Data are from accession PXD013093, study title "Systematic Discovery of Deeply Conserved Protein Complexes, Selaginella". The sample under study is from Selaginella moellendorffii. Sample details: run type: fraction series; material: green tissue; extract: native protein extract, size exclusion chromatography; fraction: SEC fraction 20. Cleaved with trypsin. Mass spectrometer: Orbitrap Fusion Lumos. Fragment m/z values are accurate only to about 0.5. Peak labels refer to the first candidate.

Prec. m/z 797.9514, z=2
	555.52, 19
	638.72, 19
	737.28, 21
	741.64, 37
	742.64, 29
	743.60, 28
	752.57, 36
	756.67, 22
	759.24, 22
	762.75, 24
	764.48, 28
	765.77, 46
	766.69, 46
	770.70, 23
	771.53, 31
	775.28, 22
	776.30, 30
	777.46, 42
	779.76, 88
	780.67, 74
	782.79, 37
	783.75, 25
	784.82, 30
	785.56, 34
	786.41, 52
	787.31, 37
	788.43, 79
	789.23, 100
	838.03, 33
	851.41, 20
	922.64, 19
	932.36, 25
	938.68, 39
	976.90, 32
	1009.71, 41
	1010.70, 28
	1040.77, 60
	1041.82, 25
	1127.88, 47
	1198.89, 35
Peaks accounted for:
y10	1040.77
y11	1127.88
y12	1198.89
y15++	762.75
b6	555.52
precursor-H2O++	789.23
y10 iso1	1041.82
Leading candidate: ALLVASPSNPVGNSLR (prob. 0.90)
Modified residues: none
Calculated mass: 1593.8839 Da
Precursor error: +2.8 ppm
Protein: 1-aminocyclopropane-1-carboxylate synthase (SELMODRAFT_450990, D8R782)
Location: 211-226
Protein's organism: Selaginella moellendorffii
Measured neutral mass: 1593.888 Da
Order not fixed by the main ion series: L2-V4, P7-R16